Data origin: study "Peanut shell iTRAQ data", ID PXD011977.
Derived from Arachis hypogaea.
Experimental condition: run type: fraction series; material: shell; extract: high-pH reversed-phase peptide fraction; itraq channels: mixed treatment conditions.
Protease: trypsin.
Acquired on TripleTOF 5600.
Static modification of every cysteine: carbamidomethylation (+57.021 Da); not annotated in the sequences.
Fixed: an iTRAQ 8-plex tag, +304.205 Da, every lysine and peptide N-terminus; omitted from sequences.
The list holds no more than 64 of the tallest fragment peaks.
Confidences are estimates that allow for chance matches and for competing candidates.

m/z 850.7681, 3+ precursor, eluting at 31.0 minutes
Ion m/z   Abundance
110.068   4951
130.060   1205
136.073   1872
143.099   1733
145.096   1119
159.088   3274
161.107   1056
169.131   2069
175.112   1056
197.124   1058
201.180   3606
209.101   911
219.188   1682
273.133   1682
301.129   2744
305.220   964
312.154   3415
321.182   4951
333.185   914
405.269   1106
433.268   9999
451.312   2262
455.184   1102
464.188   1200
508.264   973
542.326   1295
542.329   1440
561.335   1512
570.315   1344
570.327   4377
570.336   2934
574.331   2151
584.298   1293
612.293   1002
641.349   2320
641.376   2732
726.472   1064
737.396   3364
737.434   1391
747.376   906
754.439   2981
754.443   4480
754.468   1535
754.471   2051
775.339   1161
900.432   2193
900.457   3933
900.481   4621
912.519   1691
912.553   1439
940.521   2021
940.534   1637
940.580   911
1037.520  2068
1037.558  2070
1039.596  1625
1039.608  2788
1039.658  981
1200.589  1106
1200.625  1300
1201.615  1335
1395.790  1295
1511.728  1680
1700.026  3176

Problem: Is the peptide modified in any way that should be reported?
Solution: No modification to report.

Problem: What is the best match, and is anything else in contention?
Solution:
- QHALWVPVDYHYYQIASR (almost certain, 99%)

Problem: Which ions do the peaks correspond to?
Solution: 136.073 is imm Y; 312.154 is int. PVD; 321.182 is b3 2+; 333.185 is y3; 405.269 is a1; 433.268 is b1; 508.264 is int. HALW; 542.329 is a2; 570.327 is b2; 574.331 is y5; 641.376 is b3; 737.396 is y6; 737.434 is b4-NH3; 747.376 is y12-H2O 2+; 754.443 is b4; 775.339 is int. PVDYHY; 900.457 is y7; 940.534 is b5; 1037.520 is y8; 1039.596 is b6; 1200.589 is y9; 1511.728 is y12

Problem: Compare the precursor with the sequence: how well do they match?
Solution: The theoretical value, m/z 850.7780, yields a relative error of -11.7 ppm.

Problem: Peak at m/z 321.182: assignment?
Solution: Ion b3 2+ is the peak at m/z 321.182: the first 3 residues (QHA), charge 2+.